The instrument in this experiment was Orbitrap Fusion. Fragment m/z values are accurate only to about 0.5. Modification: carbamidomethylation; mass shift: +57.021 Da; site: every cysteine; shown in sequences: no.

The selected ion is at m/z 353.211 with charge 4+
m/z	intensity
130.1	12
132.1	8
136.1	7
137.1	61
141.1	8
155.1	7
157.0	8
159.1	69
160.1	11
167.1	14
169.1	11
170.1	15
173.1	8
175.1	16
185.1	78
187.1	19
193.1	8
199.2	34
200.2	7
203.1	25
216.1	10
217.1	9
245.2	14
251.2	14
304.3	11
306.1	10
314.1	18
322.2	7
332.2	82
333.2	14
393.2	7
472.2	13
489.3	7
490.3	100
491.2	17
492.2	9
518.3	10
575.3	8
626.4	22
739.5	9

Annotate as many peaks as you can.
185.1 is y1 +R[Label:13C(6)15N(4)], 393.2 is y3 +AH, 490.3 is y4 +P, 626.4 is y5 +K[Label:13C(6)15N(2)], 739.5 is y6 +L, 167.1 is y1-H2O, 304.3 is y2-H2O, 472.2 is y4-H2O, 199.2 is a2, 491.2 is y4 M+1

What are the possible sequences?
LILSDELK[Label:13C(6)15N(2)]PAHR[Label:13C(6)15N(4)], 0.99

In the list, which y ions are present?
y1, y3, y4, y5 and y6.

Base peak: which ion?
m/z 490.3 is labelled y4, which refers to the last 4 residues (PAHR), charge 1+.